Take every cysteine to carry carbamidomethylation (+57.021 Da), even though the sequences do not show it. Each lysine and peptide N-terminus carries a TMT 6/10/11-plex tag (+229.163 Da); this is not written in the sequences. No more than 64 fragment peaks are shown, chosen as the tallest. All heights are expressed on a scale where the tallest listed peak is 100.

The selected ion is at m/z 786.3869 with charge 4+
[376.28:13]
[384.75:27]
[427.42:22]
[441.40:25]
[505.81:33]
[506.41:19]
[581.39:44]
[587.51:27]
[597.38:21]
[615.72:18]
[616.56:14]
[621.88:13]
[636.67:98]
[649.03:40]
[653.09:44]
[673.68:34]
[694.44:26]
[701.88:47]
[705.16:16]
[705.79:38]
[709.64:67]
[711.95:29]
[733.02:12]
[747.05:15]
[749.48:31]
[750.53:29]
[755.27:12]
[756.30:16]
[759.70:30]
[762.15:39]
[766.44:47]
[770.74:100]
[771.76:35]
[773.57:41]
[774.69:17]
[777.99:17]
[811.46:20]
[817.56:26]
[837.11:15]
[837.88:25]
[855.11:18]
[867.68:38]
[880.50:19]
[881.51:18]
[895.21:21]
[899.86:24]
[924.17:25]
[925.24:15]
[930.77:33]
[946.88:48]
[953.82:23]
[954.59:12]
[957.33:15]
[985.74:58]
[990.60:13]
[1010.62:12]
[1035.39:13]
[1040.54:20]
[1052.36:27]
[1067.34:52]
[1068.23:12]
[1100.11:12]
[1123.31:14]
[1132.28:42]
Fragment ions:
- y1 +K, 376.28
- y3 +LM[Oxidation], 636.67
- y4 +H, 773.57
- y8 2+, 649.03
- y10 2+ +LI, 762.15
- y12 2+ +M[Oxidation]Q, 899.86
- y13 2+ +D, 957.33
- y14 2+ +G, 985.74
- y15 2+ +Y, 1067.34
- y15 3+, 711.95
- b3 +MVH, 597.38
- b5 2+ +NG, 384.75
- b6 2+ +I, 441.40
- b7 +E, 1010.62
- b7 2+, 505.81
- b8 2+ +Y, 587.51
- b11 2+ +GDM[Oxidation], 747.05
- b13 2+ +QL, 867.68
- b14 2+ +I, 924.17
- y6-NH3, 990.60
- b4-NH3, 694.44
- y4 M+1, 774.69
Hits:
1. MVHNGIEYGDM[Oxidation]QLICEAYHLM[Oxidation]K (almost certain, 99%)
PTMs: oxidation on M11 and oxidation on M21
Calculated mass: 3141.5162 Da
Bonds covered: 14 of 21
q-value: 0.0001
Source protein: 6-phosphogluconate dehydrogenase, decarboxylating (PGD, P52209)
Taxon: Homo sapiens
Measured neutral mass: 3141.518 Da
Order taken from the database: M1-H3, N4-G5, C15-Y18, L20-M21

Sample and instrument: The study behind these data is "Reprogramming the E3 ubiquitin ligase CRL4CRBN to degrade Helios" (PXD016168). Organism: Homo sapiens. Conditions of this sample: run type: fraction series; strain: Jurkat; material: cells; health: T-cell acute lymphoblastic leukemia cell line; time: 4 hours; tmt channels: vehicle (DMSO) x3, ALV1 1 µM, ALV2 1 µM; fraction: 21. Digestion protease: trypsin. Data were collected with CID fragmentation on Orbitrap Fusion Lumos. Fragment masses are of low resolution, good to about 0.5 m/z.